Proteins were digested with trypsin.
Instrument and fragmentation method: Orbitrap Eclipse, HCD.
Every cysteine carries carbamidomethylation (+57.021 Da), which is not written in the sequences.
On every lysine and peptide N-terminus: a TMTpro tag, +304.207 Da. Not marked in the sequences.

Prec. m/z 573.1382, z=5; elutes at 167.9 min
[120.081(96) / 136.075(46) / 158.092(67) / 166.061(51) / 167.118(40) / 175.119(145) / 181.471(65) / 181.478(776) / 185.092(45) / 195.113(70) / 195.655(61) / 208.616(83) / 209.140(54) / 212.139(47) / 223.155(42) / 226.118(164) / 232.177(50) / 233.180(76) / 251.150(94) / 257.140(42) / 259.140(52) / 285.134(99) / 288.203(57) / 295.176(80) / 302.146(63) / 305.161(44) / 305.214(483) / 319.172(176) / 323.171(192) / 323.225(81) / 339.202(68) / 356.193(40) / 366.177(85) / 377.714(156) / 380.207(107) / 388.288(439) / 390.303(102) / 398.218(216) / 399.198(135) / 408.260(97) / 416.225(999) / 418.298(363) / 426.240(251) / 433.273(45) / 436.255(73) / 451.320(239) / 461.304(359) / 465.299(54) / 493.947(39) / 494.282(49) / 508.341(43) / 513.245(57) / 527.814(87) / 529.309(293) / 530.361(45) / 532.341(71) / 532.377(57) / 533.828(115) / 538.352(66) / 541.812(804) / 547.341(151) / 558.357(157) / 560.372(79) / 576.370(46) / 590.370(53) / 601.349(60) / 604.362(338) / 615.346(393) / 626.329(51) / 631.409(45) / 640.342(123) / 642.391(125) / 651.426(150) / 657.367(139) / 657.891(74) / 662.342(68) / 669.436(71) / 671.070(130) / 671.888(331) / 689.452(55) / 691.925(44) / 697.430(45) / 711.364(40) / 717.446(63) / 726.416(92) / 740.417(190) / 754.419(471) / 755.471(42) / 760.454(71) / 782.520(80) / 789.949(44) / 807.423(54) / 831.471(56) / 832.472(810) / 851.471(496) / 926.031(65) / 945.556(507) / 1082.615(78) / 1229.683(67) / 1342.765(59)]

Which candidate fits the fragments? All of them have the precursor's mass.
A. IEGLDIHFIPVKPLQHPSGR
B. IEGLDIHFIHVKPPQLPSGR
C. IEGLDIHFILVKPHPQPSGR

B (IEGLDIHFIHVKPPQLPSGR).

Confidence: 99%
Peak assignments: y1 175.119 | y3 319.172 | y4 416.225 | y4++ 208.616 | y5 529.309 | y6 657.367 | y7 754.419 | y7++ 377.714 | y8 851.471 | y8++ 426.240 | y9++ 642.391 | y10++ 691.925 | y11++ 760.454 | b1 418.298 | b2 547.341 | b3 604.362 | b4 717.446 | b5 832.472 | b6 945.556 | b7 1082.615 | b7++ 541.812 | b8 1229.683 | b8++ 615.346 | b9 1342.765 | b9++ 671.888 | b10++ 740.417 | b10+++ 493.947 | b11++ 789.949 | b12+++ 671.070 | y1-NH3 158.092 | y3-NH3 302.146 | y4-H2O 398.218 | y4-NH3 399.198 | y6-NH3 640.342 | a1 390.303 | a3 576.370 | a4 689.452 | internal-PP-CO 167.118 | internal-PS 185.092 | internal-PP 195.113 | internal-IH-CO 223.155 | internal-PQ 226.118 | internal-IH 251.150 | internal-HF-CO 257.140 | internal-HF 285.134 | internal-PPQ 323.171 | internal-PQL 339.202 | internal-DIH 366.177 | internal-PPQL 436.255 | internal-DIHF 513.245 | internal-KP 530.361 | internal-VK 532.377 | internal-HVK 669.436 | internal-KPPQ 755.471 | internal-IHVK 782.520 | imm F 120.081 | tag ion 305.214 | b10+++ 13C 494.282